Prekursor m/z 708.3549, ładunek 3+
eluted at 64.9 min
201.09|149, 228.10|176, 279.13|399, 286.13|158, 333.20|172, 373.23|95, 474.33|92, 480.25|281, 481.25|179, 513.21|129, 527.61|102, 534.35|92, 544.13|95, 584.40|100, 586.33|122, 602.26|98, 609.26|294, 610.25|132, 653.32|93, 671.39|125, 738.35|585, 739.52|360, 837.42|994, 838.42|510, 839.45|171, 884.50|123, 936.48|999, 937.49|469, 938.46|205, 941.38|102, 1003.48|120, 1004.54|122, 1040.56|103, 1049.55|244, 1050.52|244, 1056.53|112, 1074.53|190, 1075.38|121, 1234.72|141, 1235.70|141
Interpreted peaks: 333.20 [y3]; 480.25 [y4]; 609.26 [y5]; 738.35 [y6]; 837.42 [y7]; 936.48 [y8]; 1049.55 [y9]; 1234.72 [y12]; 286.13 [b3]; 373.23 [b4]; 602.26 [b7]; 1003.48 [b12]; 1074.53 [b13]; 513.21 [b6-18]; 584.40 [b7-18]; 671.39 [b8-18]; 1056.53 [b13-18]; 610.25 [y5 13C]; 739.52 [y6 13C]; 838.42 [y7 13C]; 937.49 [y8 13C]; 1075.38 [b13 13C]
Putative peptide: TALSSAASAEGGAIVVEEFGEK
Certainty: 99%
Mods: none
Theoretical neutral mass: 2122.0430 Da
Precursor mass error: -0.1 ppm
Matched intensity: 70%
Bond coverage: 12 of 21

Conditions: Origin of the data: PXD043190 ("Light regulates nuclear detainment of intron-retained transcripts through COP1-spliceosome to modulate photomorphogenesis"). The sample derives from Arabidopsis thaliana. Experimental condition: genotype: DCS5 overexpression (YFP tag); treatment: immunoprecipitation bait DCS5 (YFP tag). Peptides were generated by digestion with trypsin. Run on Orbitrap Fusion, fragmented with HCD. Low-resolution MS/MS; allow 0.5 m/z on fragment masses.